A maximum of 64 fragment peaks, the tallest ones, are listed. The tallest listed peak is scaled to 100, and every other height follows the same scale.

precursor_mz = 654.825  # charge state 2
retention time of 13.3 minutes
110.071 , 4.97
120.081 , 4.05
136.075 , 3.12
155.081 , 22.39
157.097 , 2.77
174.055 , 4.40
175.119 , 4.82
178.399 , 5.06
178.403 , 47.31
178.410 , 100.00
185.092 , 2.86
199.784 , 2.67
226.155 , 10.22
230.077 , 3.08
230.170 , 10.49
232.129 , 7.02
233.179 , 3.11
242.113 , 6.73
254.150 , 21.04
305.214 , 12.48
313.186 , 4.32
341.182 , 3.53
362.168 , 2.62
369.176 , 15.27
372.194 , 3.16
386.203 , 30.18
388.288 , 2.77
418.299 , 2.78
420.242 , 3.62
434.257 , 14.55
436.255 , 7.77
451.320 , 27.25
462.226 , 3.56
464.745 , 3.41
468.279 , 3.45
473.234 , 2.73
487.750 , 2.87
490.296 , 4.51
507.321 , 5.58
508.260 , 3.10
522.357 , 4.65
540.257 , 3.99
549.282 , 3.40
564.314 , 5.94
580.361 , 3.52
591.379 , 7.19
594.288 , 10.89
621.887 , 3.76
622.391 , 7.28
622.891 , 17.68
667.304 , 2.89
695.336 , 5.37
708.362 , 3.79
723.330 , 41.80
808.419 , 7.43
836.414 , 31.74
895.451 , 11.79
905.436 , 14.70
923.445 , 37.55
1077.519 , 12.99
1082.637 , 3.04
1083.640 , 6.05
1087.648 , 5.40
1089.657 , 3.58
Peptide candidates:
  (+304.21)-EC(+57.02)ELSPGVN [confident, 99%]
Modifications: a TMTpro tag on the N-terminus and carbamidomethylation on C2
Monoisotopic mass: 1307.6352 Da
Share of listed intensity explained: 42%
Backbone bonds with an ion: 6 of 8
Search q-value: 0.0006
Protein's organism: Homo sapiens
Measured neutral mass: 1307.635 Da
Stretches of unproven order: P6-G7, V8-N9
Explained peaks: y2 at 232.129; y4 at 386.203; y5 at 473.234; b1 at 434.257; b2 at 594.288; b3 at 723.330; b4 at 836.414; b5 at 923.445; b7 at 1077.519; y4-NH3 at 369.176; b5-H2O at 905.436; a3 at 695.336; a4 at 808.419; a5 at 895.451; internal SPG at 242.113; internal PGV at 254.150; internal SPGV at 341.182; cleaved tag at 305.214

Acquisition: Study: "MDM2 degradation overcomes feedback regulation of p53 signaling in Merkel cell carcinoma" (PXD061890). The sample under study is from Homo sapiens. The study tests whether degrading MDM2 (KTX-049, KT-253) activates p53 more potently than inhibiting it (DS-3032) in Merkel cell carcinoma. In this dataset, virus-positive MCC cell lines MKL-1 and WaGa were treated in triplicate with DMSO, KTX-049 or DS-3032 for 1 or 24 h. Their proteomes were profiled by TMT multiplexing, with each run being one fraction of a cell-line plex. The protease used was trypsin. The measurements used Orbitrap Fusion Lumos as the mass spectrometer and HCD for fragmentation.